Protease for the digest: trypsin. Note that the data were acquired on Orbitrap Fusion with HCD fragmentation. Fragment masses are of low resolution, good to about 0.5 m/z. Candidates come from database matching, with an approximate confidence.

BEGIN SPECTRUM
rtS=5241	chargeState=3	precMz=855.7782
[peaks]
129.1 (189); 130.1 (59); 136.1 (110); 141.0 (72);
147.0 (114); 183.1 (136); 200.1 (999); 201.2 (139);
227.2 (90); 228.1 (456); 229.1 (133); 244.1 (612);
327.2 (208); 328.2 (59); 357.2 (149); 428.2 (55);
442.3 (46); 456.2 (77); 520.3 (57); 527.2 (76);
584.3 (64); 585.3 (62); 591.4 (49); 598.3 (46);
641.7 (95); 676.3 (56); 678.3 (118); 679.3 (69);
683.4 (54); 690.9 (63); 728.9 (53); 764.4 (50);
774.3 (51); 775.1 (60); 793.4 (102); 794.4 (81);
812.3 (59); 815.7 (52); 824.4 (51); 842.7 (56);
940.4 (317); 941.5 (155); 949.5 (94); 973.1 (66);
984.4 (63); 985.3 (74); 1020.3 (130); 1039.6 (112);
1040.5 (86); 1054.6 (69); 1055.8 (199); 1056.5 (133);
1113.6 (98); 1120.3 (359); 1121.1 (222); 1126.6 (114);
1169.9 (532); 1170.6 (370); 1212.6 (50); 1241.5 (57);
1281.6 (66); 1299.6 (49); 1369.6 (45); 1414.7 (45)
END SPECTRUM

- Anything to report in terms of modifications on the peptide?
  Modifications to report: none.

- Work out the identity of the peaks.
  147.0 -> y1 +K, 244.1 -> y2 +P, 357.2 -> y3 +L, 428.2 -> y4 +A, 591.4 -> y5 +Y, 678.3 -> y6 +S, 793.4 -> y7 +D, 940.4 -> y8 +F, 1126.6 -> y10 +SV, 984.4 -> y18++, 1020.3 -> y19++ +A, 1055.8 -> y20++ +A, 1120.3 -> y21++ +E, 1169.9 -> y22++ +V, 228.1 -> b2 +NI, 327.2 -> b3 +V, 456.2 -> b4 +E, 527.2 -> b5 +A, 598.3 -> b6 +A, 129.1 -> y1-H2O, 227.2 -> y2-NH3, 200.1 -> a2, 1039.6 -> y9 or b10, 136.1 -> immonium Y, 941.5 -> y8 M+1

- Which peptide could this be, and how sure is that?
  NIVEAAAVRDISEASVFDSYALPK [99%]

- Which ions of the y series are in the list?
  y1, y2, y3, y4, y5, y6, y7, y8, y10, y18, y19, y20, y21 and y22.

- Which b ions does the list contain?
  b2, b3, b4, b5 and b6.

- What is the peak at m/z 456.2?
  The m/z 456.2 peak is b4, meaning the first 4 residues (NIVE), charge 1+.

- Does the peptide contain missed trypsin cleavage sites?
  1 in total, after R9.